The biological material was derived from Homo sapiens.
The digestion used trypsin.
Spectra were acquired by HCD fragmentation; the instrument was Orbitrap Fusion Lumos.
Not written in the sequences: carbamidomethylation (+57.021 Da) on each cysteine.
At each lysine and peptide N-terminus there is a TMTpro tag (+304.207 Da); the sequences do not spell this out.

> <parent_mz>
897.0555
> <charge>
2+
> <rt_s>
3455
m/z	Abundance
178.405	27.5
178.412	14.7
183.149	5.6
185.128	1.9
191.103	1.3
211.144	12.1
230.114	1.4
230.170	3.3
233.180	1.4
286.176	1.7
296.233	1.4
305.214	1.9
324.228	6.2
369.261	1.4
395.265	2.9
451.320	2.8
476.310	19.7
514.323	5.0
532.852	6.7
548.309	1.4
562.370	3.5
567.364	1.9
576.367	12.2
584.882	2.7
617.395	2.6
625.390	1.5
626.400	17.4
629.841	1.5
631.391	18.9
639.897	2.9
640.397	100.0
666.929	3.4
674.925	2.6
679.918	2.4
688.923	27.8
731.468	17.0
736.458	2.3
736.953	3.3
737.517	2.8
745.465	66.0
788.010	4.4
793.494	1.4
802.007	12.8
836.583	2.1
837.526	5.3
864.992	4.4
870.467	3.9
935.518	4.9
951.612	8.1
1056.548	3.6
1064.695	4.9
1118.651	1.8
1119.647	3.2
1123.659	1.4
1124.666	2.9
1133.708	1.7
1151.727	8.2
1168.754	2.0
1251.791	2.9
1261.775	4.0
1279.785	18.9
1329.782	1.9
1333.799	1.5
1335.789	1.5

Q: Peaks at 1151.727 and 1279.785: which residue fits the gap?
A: They sit 128.058 apart, and that matches glutamine (Q) (residue mass 128.059).

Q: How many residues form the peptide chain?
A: The peptide has 11 residues.

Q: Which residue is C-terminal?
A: T, that is, threonine.

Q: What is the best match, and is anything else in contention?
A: KVDLSQPLIAT
Confidence: 99%
Alternative assignments: none found

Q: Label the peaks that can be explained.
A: 640.397 [b6++], 745.465 [b8++], 688.923 [b7++], 1279.785 [b6], 631.391 [b6-H2O++], 802.007 [b9++], 576.367 [b5++], 211.144 [internal-PL], 1151.727 [b5], 951.612 [b3], 324.228 [internal-PLI], 183.149 [internal-PL-CO], 837.526 [b10++], 514.323 [y5], 1064.695 [b4], 1261.775 [b6-H2O], 736.953 [b8-NH3++], 1251.791 [a6], 395.265 [internal-PLIA], 737.517 [b1], 679.918 [b7-H2O++], 736.458 [b8-H2O++], 836.583 [b2], 305.214 [cleaved tag], 185.128 [internal-IA], 567.364 [b5-H2O++], 1133.708 [b5-H2O], 286.176 [y3-H2O], 793.494 [b9-NH3++], 191.103 [y2]

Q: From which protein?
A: Thiosulfate sulfurtransferase (TST, Q16762), residues 237 to 247.

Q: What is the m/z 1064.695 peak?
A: The peak at m/z 1064.695 is the ion b4, which here means the first 4 residues (KVDL), charge 1+.